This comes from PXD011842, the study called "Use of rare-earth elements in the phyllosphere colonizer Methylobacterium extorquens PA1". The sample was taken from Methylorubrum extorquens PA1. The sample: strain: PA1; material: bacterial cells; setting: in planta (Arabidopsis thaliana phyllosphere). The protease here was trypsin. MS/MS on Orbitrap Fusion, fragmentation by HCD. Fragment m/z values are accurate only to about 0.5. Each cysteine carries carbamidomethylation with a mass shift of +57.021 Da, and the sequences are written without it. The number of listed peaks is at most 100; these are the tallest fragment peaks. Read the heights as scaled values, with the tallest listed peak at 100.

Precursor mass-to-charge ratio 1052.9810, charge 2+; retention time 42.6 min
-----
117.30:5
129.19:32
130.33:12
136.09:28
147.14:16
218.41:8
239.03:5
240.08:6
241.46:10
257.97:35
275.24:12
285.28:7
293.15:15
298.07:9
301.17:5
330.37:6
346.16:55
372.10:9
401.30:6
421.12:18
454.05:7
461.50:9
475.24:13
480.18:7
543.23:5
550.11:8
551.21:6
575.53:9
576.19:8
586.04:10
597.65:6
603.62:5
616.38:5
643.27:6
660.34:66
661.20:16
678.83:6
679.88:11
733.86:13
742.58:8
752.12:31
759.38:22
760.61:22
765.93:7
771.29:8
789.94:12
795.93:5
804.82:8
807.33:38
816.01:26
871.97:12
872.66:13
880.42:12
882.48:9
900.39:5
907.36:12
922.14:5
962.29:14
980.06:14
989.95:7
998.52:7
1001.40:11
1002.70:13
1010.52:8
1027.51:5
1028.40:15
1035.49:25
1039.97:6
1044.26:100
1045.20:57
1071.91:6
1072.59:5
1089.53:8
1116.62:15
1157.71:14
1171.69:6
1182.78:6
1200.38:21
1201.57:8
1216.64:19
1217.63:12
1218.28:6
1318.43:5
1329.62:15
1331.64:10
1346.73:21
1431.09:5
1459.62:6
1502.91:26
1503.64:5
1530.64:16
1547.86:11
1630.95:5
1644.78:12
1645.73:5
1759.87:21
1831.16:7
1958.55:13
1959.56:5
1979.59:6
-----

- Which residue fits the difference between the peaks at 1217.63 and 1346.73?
  Gap: 129.10 | Match: glutamate (E) | Residue mass: 129.04

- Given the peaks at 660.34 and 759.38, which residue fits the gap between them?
  The gap comes to 99.04. The residue that fits is valine (V), residue mass 99.07.

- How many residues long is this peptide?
  19 residues.

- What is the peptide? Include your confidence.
  [Gln->pyro-Glu]-QAYEQGVETARENANDAQK
Match confidence: 99%

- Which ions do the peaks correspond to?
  {"y1": 147.14, "y2": 275.24, "y7": 760.61, "y10": 1116.62, "y11": 1217.63, "y12": 1346.73, "y14": 1502.91, "y14(2+)": 752.12, "y15": 1630.95, "y15(2+)": 816.01, "y16": 1759.87, "y17(2+)": 962.29, "b3": 346.16, "b4": 475.24, "b6": 660.34, "b7": 759.38, "b11": 1216.64, "b13": 1459.62, "b14": 1530.64, "b14(2+)": 765.93, "b15": 1644.78, "b18(2+)": 980.06, "y1-H2O": 129.19, "y9-H2O": 1027.51, "y12-NH3": 1329.62, "b6-NH3": 643.27, "y16(2+) or b16(2+)": 880.42, "parent-H2O(2+)": 1044.26, "imm. Y": 136.09, "b6 13C": 661.20, "b15 13C": 1645.73}

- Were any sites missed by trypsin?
  The peptide has 1, after R11.